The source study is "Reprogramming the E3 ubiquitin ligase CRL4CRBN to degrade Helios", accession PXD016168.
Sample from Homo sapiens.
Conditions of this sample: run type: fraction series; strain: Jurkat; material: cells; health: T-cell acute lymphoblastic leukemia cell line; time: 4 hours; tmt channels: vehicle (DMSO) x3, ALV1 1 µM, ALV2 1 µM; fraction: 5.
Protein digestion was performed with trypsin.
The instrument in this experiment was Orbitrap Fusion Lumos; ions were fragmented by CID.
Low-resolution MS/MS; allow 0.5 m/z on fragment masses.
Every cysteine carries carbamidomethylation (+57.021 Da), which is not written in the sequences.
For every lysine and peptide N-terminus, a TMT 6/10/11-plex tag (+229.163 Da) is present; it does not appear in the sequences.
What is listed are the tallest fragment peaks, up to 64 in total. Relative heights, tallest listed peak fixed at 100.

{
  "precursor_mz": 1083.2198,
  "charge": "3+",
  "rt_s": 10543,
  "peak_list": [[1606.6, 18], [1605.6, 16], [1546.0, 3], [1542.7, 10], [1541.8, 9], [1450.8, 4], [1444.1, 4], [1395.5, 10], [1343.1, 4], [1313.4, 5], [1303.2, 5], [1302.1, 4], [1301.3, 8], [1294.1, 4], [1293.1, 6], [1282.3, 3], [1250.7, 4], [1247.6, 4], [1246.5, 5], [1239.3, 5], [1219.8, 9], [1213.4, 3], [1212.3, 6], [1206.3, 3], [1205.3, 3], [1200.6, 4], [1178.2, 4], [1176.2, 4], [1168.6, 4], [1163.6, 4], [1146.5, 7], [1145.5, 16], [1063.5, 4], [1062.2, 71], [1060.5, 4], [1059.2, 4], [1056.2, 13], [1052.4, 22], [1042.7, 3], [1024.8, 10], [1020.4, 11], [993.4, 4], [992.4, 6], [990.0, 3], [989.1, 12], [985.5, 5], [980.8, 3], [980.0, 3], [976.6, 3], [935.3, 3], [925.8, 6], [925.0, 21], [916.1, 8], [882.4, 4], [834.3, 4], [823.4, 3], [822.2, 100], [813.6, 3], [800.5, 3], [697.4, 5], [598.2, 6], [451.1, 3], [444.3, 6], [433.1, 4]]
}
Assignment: ELAQNASSDTPM[Oxidation]DPVTFIQTLPSDLRR (0.60)
Annotation: 1546.0 is y13, 822.2 is y14²⁺, 1052.4 is y18²⁺, 1145.5 is b9, 1246.5 is b10, 1605.6 is b13, 1146.5 is b9 iso1, 1247.6 is b10 iso1, 1606.6 is b13 iso1